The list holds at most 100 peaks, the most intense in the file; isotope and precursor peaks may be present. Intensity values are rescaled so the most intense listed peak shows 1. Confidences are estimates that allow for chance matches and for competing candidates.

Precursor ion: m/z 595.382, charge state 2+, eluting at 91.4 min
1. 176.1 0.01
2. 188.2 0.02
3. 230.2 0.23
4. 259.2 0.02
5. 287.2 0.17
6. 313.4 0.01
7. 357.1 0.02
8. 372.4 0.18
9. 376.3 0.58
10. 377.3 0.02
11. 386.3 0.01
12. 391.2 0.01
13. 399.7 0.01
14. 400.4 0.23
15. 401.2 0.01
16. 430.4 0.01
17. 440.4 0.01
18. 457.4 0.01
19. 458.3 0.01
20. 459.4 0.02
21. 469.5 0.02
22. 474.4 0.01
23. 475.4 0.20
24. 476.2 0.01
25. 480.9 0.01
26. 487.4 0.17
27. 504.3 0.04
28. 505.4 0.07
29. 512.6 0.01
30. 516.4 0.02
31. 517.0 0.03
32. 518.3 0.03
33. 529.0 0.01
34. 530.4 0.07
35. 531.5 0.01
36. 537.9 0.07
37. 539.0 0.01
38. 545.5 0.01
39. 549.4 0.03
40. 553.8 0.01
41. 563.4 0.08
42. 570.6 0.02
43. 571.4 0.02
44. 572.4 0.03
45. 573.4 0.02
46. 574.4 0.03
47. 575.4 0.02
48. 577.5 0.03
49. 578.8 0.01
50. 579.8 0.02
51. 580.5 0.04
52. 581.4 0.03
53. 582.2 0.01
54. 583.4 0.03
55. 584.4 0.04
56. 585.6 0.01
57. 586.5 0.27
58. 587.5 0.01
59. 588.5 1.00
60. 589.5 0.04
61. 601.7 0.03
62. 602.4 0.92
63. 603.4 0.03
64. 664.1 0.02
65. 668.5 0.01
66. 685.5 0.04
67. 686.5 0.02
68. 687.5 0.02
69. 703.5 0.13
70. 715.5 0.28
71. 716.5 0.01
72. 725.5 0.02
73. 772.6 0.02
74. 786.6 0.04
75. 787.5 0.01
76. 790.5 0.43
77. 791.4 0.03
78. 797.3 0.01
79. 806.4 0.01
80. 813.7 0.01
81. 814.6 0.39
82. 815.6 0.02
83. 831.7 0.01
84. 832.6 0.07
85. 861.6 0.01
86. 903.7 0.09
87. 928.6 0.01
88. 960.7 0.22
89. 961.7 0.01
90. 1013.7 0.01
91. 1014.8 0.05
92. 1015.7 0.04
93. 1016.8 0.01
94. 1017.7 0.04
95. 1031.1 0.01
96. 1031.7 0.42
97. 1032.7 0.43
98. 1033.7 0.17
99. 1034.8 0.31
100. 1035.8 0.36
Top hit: [+229.1629]-GISDLVK[+229.1629] (confidence 99%)
Modifications: a TMT 6/10/11-plex tag on the N-terminus and a TMT 6/10/11-plex tag on K7
Chemical formula: C48[13C]8H98N10[15N]2O15
Backbone bonds with an ion: 6 of 6
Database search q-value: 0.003
From protein: L-lactate dehydrogenase A chain (LDHA, P00338)
Precursor neutral mass: 1188.749 Da
Specificity: one end was not made by the enzyme
Order not shown by the fragments: none
Fragment assignments: y3 at 588.5, b4 at 602.4, y1 at 376.3, y5 at 790.5, b6 at 814.6, b5 at 715.5, precursor-18^2+ at 586.5, b2 at 400.4, y2 at 475.4, a2 at 372.4, b1 at 287.2, b3 at 487.4, y4 at 703.5, y6 at 903.7, b4-18 at 584.4, y3 13C at 589.5, y4-18 at 685.5, a6 at 786.6, b4 13C at 603.4, a4 at 574.4, y5 13C at 791.4, y5-18 at 772.6, b6 13C at 815.6, a1 at 259.2, y1 13C at 377.3, y2 13C at 476.2, b2 13C at 401.2, b4-18 13C at 585.6, b5 13C at 716.5

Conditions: The material is from Homo sapiens. Sample details: run type: fraction series; strain: Jurkat; material: cells; health: T-cell acute lymphoblastic leukemia cell line; time: 4 hours; tmt channels: vehicle (DMSO) x3, ALV1 1 µM, ALV2 1 µM; fraction: 19. Peptides were produced with trypsin as the protease. Data were collected with CID fragmentation on Orbitrap Fusion Lumos. Fragments were measured at unit resolution, so match them within 0.5 m/z.